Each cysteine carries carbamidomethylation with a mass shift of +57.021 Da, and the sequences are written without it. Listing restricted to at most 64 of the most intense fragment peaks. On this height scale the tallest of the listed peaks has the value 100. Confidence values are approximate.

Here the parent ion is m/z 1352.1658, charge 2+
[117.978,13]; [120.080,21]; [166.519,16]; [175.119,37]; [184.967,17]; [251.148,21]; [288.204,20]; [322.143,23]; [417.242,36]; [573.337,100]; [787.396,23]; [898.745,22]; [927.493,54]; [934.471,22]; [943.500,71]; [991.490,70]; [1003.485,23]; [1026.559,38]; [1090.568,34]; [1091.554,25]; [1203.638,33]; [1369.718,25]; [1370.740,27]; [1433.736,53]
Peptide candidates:
#1 TSFSAYGPATTSVTEIVGM[Oxidation]VDGVEIR (confidence 90%)
Theoretical neutral mass: 2702.3109 Da; Backbone bonds with an ion: 9 of 25; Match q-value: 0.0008; Order not fixed by the main ion series: T1-V13, T14-E15, M19-D21, G22-V23
Peak labels: {"175.119": "y1", "288.204": "y2", "417.242": "y3", "573.337": "y5", "934.471": "y8", "991.490": "y9", "1090.568": "y10", "1203.638": "y11", "1433.736": "y13", "927.493": "y9-CH4SO", "1026.559": "y10-CH4SO", "322.143": "SFS internal", "120.080": "immonium F"}

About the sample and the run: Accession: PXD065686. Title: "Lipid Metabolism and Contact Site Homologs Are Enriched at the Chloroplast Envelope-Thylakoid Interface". The sample was prepared from Lathyrus oleraceus. Conditions of this sample: material: chloroplast membrane fraction; extract: sucrose gradient membrane fraction, in-gel tryptic digest. Enzymatic digestion was performed using trypsin. Run on Orbitrap Eclipse.